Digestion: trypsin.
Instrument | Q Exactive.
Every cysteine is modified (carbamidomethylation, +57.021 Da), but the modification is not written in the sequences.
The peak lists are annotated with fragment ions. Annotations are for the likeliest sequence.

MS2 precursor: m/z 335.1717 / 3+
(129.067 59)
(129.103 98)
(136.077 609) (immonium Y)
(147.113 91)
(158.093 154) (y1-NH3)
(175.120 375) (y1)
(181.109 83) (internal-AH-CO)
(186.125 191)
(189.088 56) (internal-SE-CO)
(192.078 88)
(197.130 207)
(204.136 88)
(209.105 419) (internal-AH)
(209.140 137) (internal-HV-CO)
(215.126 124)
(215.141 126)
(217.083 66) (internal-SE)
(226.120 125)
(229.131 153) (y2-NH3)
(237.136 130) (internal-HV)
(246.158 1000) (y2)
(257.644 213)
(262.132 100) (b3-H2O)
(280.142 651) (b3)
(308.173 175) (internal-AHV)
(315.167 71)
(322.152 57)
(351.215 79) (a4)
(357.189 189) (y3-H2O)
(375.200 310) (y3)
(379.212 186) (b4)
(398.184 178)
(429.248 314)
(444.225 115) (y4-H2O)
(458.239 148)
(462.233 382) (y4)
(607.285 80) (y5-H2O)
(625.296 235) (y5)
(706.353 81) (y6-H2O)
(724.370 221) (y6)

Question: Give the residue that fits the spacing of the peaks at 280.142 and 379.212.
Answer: Delta = 99.070; match: valine (V) (residue mass 99.068).

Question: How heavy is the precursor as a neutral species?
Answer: Take the m/z, subtract 1.00728, multiply what remains by 3, and you get 1002.493 Da.

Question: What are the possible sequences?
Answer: AAHVYSEAR
Posterior probability: 98%

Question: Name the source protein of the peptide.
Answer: Galactokinase (GAL1, Q9SEE5), residues 365 to 373; the same sequence is also encoded elsewhere (other genes: 2).

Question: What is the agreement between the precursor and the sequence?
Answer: Since the calculated m/z is 335.1700, the error works out to +5.0 ppm.